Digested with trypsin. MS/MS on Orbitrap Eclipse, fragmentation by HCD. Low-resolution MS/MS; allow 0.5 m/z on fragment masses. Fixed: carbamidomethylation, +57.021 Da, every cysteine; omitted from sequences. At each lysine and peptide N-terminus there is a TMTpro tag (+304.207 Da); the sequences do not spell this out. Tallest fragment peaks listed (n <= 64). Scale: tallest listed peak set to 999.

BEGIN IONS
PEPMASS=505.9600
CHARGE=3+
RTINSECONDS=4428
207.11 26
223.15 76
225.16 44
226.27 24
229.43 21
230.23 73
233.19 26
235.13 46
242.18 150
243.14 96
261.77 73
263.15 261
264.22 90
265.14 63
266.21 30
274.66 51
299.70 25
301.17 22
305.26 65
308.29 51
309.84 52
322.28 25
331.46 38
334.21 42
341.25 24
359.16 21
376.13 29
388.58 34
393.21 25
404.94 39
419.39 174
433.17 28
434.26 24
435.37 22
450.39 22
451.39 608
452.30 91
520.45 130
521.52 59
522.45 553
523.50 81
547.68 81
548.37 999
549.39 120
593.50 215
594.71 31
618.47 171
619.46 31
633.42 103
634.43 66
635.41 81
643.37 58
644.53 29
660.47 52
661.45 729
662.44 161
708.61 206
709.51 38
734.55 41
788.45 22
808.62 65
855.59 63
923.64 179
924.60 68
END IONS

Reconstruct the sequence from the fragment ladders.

The neutral mass is 1514.858 Da for the 3+ precursor at m/z 505.9600.

y-ion ladder, read starting at the C-terminus, from H2O plus a proton (19.018):
y1 451.39: +432.37 = K(+304.21)
y2 522.45: +71.06 = A
y3 593.50: +71.05 = A
y4 708.61: +115.11 = D
y5 855.59: +146.98 = F
Beyond the last y ion, up to the whole peptide (MH+): 660.28 = residues not identified by this step

b series, reading in from the N-terminus, initial value a proton (1.007):
b1 419.39: +418.38 = N with the terminal +304.21
b2 548.37: +128.98 = E
b3 661.45: +113.08 = L/I
b4 808.62: +147.17 = F
b5 923.64: +115.02 = D
Last b ion to whole peptide (MH+, less water): 574.21 = residues not identified by this step

Spectrum assigned to NELFDAAK (calc. 1514.859 Da). These steps cannot tell L from I.

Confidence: firm
Peak assignments: 451.39 [y1 +K]; 522.45 [y2 +A]; 593.50 [y3 +A]; 708.61 [y4 +D]; 855.59 [y5 +F]; 419.39 [b1 +N]; 548.37 [b2 +E]; 661.45 [b3 +L]; 808.62 [b4 +F]; 923.64 [b5 +D]; 520.45 [a2]; 633.42 [a3]; 452.30 [y1 M+1]; 523.50 [y2 M+1]; 662.44 [b3 M+1]; 709.51 [y4 M+1]; 924.60 [b5 M+1]